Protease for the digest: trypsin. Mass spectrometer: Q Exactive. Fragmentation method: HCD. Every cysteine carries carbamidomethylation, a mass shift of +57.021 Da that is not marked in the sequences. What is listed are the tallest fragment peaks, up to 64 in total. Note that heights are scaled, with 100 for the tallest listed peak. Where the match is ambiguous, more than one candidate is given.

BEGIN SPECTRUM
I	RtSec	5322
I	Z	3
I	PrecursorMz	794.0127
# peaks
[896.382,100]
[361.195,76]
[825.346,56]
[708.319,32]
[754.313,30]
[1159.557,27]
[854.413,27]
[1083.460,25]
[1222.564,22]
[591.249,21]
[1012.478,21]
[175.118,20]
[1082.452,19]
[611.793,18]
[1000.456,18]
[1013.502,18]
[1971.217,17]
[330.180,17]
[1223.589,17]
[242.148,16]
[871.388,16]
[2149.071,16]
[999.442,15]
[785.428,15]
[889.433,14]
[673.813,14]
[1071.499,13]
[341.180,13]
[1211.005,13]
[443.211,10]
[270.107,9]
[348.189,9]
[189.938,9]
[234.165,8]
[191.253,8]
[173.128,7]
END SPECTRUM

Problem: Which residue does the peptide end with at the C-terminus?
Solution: R, that is, arginine.

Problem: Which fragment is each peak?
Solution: 175.12 (y1) | 361.20 (y2) | 591.25 (y4) | 754.31 (y5) | 825.35 (y6) | 896.38 (y7) | 1082.45 (y8) | 708.32 (b6) | 871.39 (b7) | 999.44 (b8) | 1083.46 (y8 M+1)

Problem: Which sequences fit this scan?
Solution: KAEDTYYQANNWAAYDDWR 99%

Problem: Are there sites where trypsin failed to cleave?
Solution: Uncut after K1; total 1.

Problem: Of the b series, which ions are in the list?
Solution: b6, b7 and b8.

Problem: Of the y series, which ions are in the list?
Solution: y1, y2, y4, y5, y6, y7 and y8.

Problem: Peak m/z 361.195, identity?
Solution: The peak at m/z 361.195 is the ion y2, which here means the last 2 residues (WR), charge 1+.